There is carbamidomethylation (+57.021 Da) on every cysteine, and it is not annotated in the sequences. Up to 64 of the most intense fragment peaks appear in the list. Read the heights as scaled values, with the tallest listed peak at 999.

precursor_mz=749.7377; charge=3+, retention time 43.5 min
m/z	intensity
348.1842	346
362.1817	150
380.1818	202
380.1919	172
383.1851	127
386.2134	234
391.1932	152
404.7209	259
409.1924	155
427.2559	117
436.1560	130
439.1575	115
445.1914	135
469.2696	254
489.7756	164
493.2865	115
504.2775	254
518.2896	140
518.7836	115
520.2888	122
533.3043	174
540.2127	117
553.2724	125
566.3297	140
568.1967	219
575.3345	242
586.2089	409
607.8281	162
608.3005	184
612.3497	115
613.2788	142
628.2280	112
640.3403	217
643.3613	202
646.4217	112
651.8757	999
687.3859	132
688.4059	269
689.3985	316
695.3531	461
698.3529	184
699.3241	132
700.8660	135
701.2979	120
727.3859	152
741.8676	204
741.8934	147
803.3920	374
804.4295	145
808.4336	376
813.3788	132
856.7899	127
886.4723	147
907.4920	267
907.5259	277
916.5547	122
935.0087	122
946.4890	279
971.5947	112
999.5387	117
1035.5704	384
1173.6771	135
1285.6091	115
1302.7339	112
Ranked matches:
* HLELFYAAPGIGAVLHTANPR (secure, 99%)
Modified residues: none; Theoretical neutral mass: 2246.1960 Da; Mass error: -2.1 ppm; Intensity explained: 39%; Bonds covered: 11 of 20; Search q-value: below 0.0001; From protein: Long-chain-fatty-acid--CoA ligase (CCNA_00192, A0A0H3C3Z8); Species: Caulobacter vibrioides
Explained peaks:
- 386.2134: y3
- 695.3531: y6
- 348.1842: y6^2+
- 808.4336: y7
- 404.7209: y7^2+
- 907.5259: y8
- 489.7756: y9^2+
- 1035.5704: y10
- 518.2896: y10^2+
- 1302.7339: y13
- 651.8757: y13^2+
- 687.3859: y14^2+
- 804.4295: y16^2+
- 380.1919: b3
- 493.2865: b4
- 640.3403: b5
- 643.3613: y13-NH3^2+
- 362.1817: b3-H2O
- 612.3497: a5

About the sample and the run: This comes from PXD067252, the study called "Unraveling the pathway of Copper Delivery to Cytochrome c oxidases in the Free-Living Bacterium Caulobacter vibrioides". Biological source: Caulobacter vibrioides NA1000. Sample details: strain: NA1000; material: whole cells. Protease for the digest: trypsin. MS used: timsTOF Pro.